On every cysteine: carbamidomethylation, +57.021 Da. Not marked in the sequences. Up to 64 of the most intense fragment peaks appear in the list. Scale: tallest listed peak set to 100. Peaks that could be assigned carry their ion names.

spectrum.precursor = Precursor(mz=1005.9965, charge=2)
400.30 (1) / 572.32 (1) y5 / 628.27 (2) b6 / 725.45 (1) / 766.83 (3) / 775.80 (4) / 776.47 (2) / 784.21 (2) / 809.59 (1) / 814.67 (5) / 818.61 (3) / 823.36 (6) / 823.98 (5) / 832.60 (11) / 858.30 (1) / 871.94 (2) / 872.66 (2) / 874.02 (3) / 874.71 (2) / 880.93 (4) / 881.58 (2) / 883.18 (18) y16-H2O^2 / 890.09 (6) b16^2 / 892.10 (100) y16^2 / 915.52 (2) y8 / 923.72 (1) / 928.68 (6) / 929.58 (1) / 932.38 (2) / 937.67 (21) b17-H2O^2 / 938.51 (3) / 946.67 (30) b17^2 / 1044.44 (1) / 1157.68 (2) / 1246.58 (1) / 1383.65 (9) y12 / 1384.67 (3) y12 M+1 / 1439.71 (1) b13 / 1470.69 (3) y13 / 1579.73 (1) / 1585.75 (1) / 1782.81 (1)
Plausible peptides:
1. DIPTNSPELEETLTHTIT 99%
Chemical formula: C86H139N21O34
Calculated monoisotopic mass: 2009.9793 Da
Mass error: -0.4 ppm
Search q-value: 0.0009
Protein match: Kininogen-1 (KNG1, P01042)
Taxon: Homo sapiens

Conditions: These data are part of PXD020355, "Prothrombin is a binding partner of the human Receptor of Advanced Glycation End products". The sample comes from Homo sapiens. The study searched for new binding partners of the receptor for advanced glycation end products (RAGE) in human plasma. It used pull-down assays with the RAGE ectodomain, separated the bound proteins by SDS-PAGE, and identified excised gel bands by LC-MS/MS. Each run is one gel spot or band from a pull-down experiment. Pull-down from human plasma with the RAGE ectodomain, SDS-PAGE, in-gel reduction/alkylation, sequential trypsin then chymotrypsin digestion; nanoLC on a C18 PepMap column, LTQ-Orbitrap XL, positive ESI, DDA with top-9 CID. Digested with trypsin. Fragmentation method: CID. The fragment scans are low resolution (about ±0.5 m/z).